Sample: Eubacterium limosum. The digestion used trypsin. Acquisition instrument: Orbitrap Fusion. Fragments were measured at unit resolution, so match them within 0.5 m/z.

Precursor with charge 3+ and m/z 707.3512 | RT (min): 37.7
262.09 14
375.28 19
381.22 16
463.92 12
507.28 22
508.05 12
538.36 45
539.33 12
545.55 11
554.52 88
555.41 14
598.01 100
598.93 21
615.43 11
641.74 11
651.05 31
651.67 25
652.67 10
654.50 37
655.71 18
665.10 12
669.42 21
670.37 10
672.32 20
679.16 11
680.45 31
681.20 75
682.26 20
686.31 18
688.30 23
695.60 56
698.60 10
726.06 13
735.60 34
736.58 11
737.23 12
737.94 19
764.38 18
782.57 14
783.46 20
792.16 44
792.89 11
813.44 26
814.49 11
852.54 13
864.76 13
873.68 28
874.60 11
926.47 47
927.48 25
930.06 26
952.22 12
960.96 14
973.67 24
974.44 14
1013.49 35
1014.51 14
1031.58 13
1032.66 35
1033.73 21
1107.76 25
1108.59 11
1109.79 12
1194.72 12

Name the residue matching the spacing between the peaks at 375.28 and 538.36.
A residue mass of 163.06, that of tyrosine (Y), matches the observed gap of 163.08.

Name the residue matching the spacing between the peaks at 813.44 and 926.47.
Here the gap is 113.03, a match for leucine or isoleucine (L/I) with its residue mass of 113.08.

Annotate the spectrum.
262.09 [y_2], 375.28 [y_3], 507.28 [b_9(2+)], 538.36 [y_4], 539.33 [y_4 13C], 554.52 [y_9(2+)], 598.01 [y_10(2+)], 654.50 [y_11(2+)], 735.60 [b_13(2+)], 764.38 [y_13(2+) or y_6-18], 782.57 [y_6], 792.16 [b_14(2+)], 813.44 [b_7], 814.49 [b_7 13C], 873.68 [b_15(2+)], 926.47 [b_8], 927.48 [b_8 13C], 930.06 [b_16(2+)], 960.96 [y_16(2+)], 973.67 [b_17(2+)], 1013.49 [b_9], 1014.51 [b_9 13C], 1107.76 [y_9], 1108.59 [y_9 13C], 1194.72 [y_10]

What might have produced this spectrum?
AQETYGYLSPDLMLYISR [0.99]

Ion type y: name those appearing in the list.
y2, y3, y4, y6, y9, y10, y11 and y16.